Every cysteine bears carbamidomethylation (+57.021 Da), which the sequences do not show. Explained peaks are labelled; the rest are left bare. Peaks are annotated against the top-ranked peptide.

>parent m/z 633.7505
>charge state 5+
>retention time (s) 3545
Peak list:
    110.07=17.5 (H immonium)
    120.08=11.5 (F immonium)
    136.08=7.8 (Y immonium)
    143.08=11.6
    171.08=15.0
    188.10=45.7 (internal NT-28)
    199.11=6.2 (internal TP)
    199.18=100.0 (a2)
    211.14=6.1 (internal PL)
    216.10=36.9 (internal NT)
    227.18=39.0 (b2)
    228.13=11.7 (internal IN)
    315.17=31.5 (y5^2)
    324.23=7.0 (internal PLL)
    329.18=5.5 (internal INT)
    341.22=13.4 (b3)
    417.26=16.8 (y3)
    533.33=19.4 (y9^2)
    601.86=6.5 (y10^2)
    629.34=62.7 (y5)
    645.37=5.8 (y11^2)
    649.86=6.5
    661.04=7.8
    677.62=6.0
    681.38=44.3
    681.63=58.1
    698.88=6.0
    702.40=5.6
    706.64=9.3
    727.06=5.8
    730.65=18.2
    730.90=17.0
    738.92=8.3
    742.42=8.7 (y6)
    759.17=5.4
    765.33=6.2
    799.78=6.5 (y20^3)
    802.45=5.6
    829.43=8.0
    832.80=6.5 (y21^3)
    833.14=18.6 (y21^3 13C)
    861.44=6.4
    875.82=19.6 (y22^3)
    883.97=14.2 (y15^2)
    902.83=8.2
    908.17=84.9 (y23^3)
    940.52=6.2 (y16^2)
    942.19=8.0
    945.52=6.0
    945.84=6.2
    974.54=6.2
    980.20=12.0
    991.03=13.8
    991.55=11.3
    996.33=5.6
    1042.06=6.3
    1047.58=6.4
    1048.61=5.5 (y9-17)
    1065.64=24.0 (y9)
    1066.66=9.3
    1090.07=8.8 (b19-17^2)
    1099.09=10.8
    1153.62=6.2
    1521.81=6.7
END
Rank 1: IINTPEVVRVYIGSFWSHPLLIPDNRK at M+1
Est. probability: 45%
Close rivals: IIN[+0.9840]TPEVVRVYIGSFWSHPLLIPDNRK, 45%
Deamidation and a 13C precursor both add about 1 Da.
Protein match: EH domain-containing protein 1 (EHD1, Q9H4M9) | Location: 243-269 | Taxon: Homo sapiens | Precursor neutral mass: 3163.716 Da (M+1 peak)

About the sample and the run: Sample organism: Homo sapiens. Proteins were subjected to digestion with trypsin. Fragmentation technique: HCD.